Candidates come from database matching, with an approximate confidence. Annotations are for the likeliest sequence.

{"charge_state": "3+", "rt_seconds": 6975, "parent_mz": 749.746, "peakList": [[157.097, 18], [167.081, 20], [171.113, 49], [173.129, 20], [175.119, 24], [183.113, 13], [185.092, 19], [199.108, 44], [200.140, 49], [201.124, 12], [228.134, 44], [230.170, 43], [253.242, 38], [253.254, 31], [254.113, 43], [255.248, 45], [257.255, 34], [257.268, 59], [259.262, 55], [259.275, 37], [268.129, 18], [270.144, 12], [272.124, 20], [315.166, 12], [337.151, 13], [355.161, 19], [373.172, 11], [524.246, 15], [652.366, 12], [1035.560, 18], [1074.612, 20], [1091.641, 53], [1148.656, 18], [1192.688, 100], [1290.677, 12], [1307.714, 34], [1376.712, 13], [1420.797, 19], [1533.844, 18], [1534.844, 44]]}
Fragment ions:
| m/z | ion |
|---|---|
| 175.12 | y1+ +R |
| 524.25 | y4+ +GYE |
| 1091.64 | y7+ +PIK[TMT6plex] |
| 1192.69 | y8+ +T |
| 1307.71 | y9+ +D |
| 1420.80 | y10+ +L |
| 1534.84 | y11+ +N |
| 199.11 | b2+ +TP |
| 373.17 | b4+ +SS |
| 254.11 | y4-NH3++ |
| 1074.61 | y7-NH3+ |
| 1290.68 | y9-NH3+ |
| 268.13 | b3-H2O+ |
| 355.16 | b4-H2O+ |
| 171.11 | a2+ |
| 157.10 | internal-PS-CO |
| 167.08 | internal-PS-H2O |
| 173.13 | internal-SI-CO |
| 183.11 | internal-SI-H2O |
| 185.09 | internal-PS |
| 200.14 | internal-IN-CO |
| 201.12 | internal-SI |
| 228.13 | internal-IN |
| 272.12 | internal-PSS |
| 315.17 | internal-SIN |
| 230.17 | cleaved tag |
Best candidate: TPSSININLDTPIK[TMT6plex]GYER
Confidence: firm
Elemental formula: C96[13C]4H164N25[15N]O32; Intensity explained: 66%; Backbone bonds with an ion: 9 of 17; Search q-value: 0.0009; Measured neutral mass: 2246.216 Da; Order taken from the database: T1-P2, I5-I7, P12-K14, G15-E17

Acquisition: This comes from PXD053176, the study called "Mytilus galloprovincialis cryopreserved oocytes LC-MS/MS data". Organism(s): Mytilus galloprovincialis. The protease used was trypsin. Spectrometer: LTQ Orbitrap Elite.